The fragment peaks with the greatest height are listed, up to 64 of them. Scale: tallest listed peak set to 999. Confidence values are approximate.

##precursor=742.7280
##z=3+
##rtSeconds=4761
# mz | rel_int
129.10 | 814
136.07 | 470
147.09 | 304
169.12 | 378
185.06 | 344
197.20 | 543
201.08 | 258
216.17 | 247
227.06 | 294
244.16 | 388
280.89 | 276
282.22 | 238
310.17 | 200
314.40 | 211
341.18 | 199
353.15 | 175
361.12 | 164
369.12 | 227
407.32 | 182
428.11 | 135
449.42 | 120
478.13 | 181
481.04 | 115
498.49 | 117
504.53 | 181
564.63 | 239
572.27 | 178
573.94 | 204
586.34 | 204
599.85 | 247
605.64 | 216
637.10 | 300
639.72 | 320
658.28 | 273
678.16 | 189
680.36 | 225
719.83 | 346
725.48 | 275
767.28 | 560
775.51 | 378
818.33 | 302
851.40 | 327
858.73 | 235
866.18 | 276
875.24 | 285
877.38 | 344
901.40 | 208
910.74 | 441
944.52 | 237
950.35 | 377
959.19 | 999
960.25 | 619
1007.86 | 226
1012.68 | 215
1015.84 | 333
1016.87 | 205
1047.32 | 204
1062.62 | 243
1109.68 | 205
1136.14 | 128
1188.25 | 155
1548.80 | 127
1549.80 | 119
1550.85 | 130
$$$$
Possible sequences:
  VPLPALSPTMQMGTIARWEK [99%]
Molecular formula: C100H164N26O27S2
Calculated mass: 2225.1701 Da
Bonds covered: 10 of 19
Assigned peaks: y1-18 = 129.10, y1 = 147.09, a2 = 169.12, b2 = 197.20, a3 = 282.22, b3 = 310.17, b4 = 407.32, b5 = 478.13, y8(2+) = 481.04, b10(2+) = 504.53, y17(3+) = 639.72, b8 = 775.51, y14(2+) = 818.33, y15-18(2+) = 866.18, y15(2+) = 875.24, y16(2+) = 910.74, y17(2+) = 959.19, y18(2+) = 1015.84, y13 = 1548.80, y13+i = 1549.80

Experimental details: Biological source: Xenopus laevis. The sample: material: egg extract; extract: biotinylated H3.3 N-terminal tail peptide pull-down, streptavidin beads. Digestion was done with trypsin. Fragmentation was carried out by HCD, with Orbitrap Fusion as the instrument. Low-resolution MS/MS; allow 0.5 m/z on fragment masses.